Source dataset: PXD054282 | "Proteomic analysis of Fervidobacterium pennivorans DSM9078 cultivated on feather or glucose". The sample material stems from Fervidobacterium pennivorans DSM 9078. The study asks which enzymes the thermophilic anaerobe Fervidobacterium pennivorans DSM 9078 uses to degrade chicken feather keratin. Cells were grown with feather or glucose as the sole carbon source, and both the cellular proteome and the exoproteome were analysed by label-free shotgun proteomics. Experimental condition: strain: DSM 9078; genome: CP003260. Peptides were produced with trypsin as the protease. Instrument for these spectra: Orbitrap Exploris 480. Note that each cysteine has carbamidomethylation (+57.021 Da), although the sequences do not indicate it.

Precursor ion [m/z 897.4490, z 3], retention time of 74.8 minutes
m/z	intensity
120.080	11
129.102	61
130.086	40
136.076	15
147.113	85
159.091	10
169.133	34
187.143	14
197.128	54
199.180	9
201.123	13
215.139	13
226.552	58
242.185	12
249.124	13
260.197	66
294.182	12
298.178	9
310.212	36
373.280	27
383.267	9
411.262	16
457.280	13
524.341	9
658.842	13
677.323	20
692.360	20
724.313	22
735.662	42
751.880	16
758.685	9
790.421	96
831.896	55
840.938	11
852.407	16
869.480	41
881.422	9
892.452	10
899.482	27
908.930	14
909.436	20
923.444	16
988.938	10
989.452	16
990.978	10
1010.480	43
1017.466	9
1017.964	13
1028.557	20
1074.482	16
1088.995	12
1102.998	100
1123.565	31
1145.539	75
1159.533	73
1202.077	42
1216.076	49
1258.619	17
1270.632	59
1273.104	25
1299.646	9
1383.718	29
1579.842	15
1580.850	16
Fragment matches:
129.102 y1-H2O+
130.086 y1-NH3+
136.076 immonium Y
147.113 y1+
159.091 immonium W
187.143 y3++
242.185 y2-H2O+
260.197 y2+
298.178 PTV internal
373.280 y3+
658.842 b10++
677.323 b5+
751.880 b11++
831.896 b12++
908.930 b14++
909.436 b14++ M+1
988.938 b15++
1017.466 b16++
1017.964 b16++ M+1
1028.557 y10+
1074.482 b17++
1102.998 b18++
1159.533 b19++
1216.076 b20++
1299.646 b10-NH3+
Candidate: YIREDRWPTVWCPGCGNGIILK
Probability correct: 0.99
Modifications: only the fixed ones
Formula: C121H184N34O32S2
Theoretical neutral mass: 2689.3257 Da
Precursor error: -0.2 ppm
Explained intensity: 44%
Source protein: 2-oxoacid:ferredoxin oxidoreductase, beta subunit (Ferpe_1137, H9UCJ5)
Position in protein: 9-30
Residues whose order the peaks leave open: Y1-D5, R6-V10, P13-G14